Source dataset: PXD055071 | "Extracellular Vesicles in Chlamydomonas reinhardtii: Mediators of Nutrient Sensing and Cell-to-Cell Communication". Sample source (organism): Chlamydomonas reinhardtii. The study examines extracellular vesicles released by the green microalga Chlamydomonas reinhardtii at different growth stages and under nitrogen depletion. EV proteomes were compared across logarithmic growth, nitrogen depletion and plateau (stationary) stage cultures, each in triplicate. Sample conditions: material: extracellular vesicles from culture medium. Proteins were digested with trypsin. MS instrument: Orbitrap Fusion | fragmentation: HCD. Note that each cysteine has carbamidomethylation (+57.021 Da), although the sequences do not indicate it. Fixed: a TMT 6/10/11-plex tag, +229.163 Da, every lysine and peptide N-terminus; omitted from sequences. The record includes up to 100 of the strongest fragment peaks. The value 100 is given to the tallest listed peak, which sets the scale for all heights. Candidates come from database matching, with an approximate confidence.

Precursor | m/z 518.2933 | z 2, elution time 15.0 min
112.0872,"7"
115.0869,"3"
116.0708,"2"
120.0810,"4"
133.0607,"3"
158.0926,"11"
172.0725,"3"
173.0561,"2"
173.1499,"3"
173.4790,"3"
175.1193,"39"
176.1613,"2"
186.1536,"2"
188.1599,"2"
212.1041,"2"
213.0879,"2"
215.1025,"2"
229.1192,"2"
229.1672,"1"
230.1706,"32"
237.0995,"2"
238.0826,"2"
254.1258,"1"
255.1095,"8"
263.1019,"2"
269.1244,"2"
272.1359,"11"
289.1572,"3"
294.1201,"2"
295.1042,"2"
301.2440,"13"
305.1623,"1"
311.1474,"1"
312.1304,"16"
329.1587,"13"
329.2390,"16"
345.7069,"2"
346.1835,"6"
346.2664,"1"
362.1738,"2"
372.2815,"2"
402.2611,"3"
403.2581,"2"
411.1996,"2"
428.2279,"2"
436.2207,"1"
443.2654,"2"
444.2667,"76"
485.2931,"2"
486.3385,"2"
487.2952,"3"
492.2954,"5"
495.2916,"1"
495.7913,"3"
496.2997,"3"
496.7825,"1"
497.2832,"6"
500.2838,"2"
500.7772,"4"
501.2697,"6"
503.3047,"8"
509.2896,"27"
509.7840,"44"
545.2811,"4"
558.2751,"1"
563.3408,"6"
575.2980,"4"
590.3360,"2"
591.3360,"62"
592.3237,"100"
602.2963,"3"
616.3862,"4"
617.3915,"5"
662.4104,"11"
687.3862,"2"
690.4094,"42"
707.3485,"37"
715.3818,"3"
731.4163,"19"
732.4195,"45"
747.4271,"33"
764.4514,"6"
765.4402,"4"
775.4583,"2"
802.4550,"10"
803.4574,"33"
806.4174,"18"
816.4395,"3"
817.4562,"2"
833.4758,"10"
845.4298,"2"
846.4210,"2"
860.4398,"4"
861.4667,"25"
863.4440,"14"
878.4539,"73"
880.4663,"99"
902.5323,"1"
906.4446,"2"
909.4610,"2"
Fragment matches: [(175.1193, "y1"), (346.1835, "y3"), (592.3237, "y5"), (707.3485, "y6"), (329.2390, "b1"), (444.2667, "b2"), (591.3360, "b3"), (690.4094, "b4"), (747.4271, "b5"), (861.4667, "b6"), (158.0926, "y1-NH3"), (272.1359, "y2-NH3"), (329.1587, "y3-NH3"), (428.2279, "y4-NH3"), (575.2980, "y5-NH3"), (301.2440, "a1"), (563.3408, "a3"), (662.4104, "a4"), (833.4758, "a6"), (509.2896, "precursor-H2O²⁺"), (509.7840, "precursor-NH3²⁺"), (172.0725, "internal GN"), (263.1019, "internal DF"), (362.1738, "internal DFV"), (112.0872, "Imm-R-NH3"), (120.0810, "Imm-F"), (230.1706, "intact tag")]
Putative IDs: {"VDFVGNR": "secure, 98%"}
Modified residues: only the fixed ones
Chemical formula: C43[13C]4H75N12[15N]O13
Theoretical neutral mass: 1034.5712 Da
Precursor mass error: +0.8 ppm
Bonds covered: 6 of 6
Protein: Calcium-transporting ATPase (CHLRE_12g505350v5, A0A2K3D2Z5)
Protein positions: 437-443
Observed mass: 1034.572 Da
Residues whose order the peaks leave open: none
Probable co-eluting peptide: EADGIFR, 2+, precursor 518.79. Ions: y4 492.2954, b3 545.2811, b4 602.2963, b5 715.3818